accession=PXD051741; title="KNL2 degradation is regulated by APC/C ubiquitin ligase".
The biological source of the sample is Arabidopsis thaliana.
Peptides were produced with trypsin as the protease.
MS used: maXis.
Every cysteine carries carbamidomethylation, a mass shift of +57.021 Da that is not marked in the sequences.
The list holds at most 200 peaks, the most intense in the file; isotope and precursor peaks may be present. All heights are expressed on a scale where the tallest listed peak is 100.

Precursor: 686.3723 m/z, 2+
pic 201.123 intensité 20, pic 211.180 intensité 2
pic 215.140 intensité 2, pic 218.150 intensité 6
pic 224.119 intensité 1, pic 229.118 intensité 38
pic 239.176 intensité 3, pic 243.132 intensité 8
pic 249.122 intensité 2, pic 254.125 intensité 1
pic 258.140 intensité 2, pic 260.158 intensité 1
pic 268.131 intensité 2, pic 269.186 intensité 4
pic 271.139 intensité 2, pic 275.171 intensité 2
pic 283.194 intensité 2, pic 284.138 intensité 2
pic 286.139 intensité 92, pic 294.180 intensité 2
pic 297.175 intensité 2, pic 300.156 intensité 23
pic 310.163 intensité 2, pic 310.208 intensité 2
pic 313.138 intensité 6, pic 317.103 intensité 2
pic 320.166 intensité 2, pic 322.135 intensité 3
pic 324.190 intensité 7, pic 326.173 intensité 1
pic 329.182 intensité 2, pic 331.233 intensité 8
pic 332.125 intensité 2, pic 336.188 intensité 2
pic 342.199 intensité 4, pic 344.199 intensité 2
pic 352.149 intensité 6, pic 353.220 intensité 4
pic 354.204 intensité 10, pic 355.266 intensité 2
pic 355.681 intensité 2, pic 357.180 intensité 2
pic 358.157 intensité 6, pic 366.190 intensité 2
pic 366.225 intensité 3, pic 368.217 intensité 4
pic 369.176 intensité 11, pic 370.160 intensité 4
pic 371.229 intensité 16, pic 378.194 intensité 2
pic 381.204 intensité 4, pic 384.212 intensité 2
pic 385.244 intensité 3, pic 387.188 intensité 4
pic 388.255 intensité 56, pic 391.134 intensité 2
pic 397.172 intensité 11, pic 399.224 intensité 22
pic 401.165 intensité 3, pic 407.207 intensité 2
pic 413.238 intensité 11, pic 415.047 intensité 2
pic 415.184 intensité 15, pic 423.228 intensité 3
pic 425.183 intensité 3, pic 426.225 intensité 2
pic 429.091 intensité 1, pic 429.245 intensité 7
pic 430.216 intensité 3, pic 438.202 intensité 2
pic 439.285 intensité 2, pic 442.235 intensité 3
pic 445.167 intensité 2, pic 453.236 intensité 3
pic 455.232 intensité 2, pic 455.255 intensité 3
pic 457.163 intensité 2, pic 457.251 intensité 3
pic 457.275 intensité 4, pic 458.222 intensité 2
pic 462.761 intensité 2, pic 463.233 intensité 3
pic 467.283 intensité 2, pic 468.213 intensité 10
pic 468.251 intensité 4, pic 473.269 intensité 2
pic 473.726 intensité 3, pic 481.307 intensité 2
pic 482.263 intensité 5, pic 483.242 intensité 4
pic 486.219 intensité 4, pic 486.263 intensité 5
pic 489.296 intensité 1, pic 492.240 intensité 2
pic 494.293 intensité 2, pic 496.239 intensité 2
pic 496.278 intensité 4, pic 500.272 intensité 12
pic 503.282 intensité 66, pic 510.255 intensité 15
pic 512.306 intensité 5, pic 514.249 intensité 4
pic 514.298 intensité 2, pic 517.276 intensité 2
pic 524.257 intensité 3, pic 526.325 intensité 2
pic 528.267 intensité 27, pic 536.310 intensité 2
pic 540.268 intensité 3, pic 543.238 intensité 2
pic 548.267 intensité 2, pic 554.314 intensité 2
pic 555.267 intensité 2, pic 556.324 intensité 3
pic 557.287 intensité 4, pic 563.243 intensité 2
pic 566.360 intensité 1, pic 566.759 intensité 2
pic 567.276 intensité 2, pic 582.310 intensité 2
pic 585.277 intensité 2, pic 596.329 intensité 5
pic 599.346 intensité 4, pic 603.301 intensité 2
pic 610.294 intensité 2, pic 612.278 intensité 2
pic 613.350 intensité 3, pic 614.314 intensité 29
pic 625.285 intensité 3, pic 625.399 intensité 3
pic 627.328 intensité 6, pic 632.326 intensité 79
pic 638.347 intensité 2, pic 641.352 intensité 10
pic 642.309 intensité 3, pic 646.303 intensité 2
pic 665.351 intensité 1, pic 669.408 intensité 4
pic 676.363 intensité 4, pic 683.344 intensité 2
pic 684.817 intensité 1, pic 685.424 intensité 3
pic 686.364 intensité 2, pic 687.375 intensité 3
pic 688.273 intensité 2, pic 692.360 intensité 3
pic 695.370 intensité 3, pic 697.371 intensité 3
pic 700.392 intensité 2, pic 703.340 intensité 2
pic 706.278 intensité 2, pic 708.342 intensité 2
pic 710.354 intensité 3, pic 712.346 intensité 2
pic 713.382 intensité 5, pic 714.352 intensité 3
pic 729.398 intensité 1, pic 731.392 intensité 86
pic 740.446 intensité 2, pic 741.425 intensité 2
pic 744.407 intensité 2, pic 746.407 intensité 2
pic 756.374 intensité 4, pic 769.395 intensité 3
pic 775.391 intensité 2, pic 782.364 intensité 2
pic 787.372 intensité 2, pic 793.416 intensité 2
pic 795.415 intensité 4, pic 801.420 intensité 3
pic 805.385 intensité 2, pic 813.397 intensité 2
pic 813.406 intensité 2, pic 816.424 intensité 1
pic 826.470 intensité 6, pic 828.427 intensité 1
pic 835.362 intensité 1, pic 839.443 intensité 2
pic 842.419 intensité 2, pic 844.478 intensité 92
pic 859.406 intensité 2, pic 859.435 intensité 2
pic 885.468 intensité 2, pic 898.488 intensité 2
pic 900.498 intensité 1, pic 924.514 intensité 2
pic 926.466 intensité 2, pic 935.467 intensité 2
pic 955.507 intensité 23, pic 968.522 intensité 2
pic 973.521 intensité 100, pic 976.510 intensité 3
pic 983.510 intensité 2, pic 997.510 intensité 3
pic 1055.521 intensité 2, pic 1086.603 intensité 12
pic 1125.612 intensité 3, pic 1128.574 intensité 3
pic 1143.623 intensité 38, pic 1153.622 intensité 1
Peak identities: 973.521 (y9) | 844.478 (y8) | 286.139 (b3) | 731.392 (y7) | 632.326 (y6) | 503.282 (y5) | 388.255 (y4) | 229.118 (b2) | 1143.623 (y11) | 614.314 (y6-H2O) | 528.267 (b5) | 300.156 (int GLE) | 955.507 (y9-H2O) | 399.224 (b4) | 201.123 (a2) | 371.229 (y4-NH3) | 510.255 (b5-H2O) | 415.184 (int EN(deam)GL) | 1086.603 (y10) | 500.272 (a5) | 413.238 (int LGLE) | 641.352 (b6) | 243.132 (int LE) | 331.233 (y3) | 218.150 (y2) | 826.470 (y8-H2O) | 713.382 (y7-H2O) | 401.165 (int VEN(deam)G) | 1125.612 (y11-H2O) | 357.180 (int N(deam)GLA) | 268.131 (b3-H2O) | 215.140 (int LE-CO)
Candidate peptides:
* DLGLELVEN(deam)GLAK (firm, 99%)
Mods: deamidation on N9
Mass error: +0.5 ppm
Bonds covered: 10 of 12
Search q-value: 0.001
Measured neutral mass: 1370.730 Da